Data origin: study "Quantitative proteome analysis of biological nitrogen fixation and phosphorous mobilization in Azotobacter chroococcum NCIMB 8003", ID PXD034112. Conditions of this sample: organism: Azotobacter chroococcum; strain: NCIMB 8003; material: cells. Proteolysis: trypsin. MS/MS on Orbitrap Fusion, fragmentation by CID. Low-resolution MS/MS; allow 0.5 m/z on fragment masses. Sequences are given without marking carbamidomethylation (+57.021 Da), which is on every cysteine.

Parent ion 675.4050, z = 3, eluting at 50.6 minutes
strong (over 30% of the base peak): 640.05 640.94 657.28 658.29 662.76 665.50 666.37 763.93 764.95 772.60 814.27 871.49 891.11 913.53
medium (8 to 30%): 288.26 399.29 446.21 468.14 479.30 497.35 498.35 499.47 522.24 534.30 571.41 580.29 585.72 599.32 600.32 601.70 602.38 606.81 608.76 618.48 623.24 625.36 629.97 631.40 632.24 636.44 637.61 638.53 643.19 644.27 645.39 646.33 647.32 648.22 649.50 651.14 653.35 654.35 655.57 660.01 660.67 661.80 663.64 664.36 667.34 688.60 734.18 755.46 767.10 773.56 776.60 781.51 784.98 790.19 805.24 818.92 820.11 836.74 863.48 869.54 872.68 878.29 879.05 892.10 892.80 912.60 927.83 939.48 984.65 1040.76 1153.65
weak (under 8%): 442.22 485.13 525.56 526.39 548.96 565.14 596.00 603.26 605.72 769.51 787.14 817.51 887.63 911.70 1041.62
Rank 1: GIVKVGEEVEIVGIRPTTK (confidence 0.99)
Mods: none | Elemental formula: C90H158N24O28 | Mass error: +12.6 ppm | Share of listed intensity explained: 25% | Residues whose order the peaks leave open: G1-I2, G6-E8, G13-I14, P16-T18
Ions assigned: y4 at 446.21; y5 at 602.38; y7 at 772.60; y8 at 871.49; y9 at 984.65; y11^2 at 606.81; y15^2 at 814.27; y16^2 at 878.29; y17^2 at 927.83; b5 at 497.35; b9 at 911.70; b11 at 1153.65; b15^2 at 790.19; b18^2 at 939.48; b5-18 at 479.30; b7-18 at 665.50; y7-17 or y14-18^2 at 755.46; y5 M+1 at 603.26; y7 M+1 at 773.56; y8 M+1 at 872.68